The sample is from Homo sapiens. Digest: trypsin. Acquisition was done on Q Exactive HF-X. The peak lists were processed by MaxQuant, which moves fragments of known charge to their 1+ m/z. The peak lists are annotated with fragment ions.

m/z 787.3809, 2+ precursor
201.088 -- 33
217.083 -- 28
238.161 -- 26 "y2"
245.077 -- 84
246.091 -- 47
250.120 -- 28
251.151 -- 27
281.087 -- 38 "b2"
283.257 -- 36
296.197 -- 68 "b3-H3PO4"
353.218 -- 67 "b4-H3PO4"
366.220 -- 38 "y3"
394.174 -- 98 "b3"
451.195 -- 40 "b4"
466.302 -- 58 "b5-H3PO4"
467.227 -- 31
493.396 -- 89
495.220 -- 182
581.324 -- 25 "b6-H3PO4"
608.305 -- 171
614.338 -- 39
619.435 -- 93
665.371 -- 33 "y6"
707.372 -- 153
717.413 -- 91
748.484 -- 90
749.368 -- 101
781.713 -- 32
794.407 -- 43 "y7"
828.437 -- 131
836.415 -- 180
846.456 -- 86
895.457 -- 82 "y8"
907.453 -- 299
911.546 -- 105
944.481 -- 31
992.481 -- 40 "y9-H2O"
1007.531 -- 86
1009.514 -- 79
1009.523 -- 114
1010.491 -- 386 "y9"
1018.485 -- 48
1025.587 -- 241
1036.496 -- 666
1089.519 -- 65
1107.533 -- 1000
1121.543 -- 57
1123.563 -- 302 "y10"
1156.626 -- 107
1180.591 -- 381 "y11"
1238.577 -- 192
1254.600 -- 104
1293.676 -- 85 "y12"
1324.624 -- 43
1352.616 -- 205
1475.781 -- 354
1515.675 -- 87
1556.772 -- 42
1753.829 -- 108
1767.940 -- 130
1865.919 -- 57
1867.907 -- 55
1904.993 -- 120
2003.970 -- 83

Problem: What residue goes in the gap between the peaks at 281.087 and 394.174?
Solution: Peak-to-peak difference 113.087; matches leucine or isoleucine (L/I), residue mass 113.084.

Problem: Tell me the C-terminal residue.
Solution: It is arginine (R).

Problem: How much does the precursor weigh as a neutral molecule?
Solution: The m/z less the proton mass (1.00728), all multiplied by 2, is 1572.747 Da.

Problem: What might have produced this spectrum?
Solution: S[+79.9663]LLGIDTEDAIQGR[+6.0201] (99%)

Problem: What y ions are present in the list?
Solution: y2, y3, y6, y7, y8, y9, y10, y11 and y12.

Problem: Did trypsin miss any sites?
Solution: No.

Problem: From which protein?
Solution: Centromere protein F (CENPF, P49454), residues 1654 to 1667.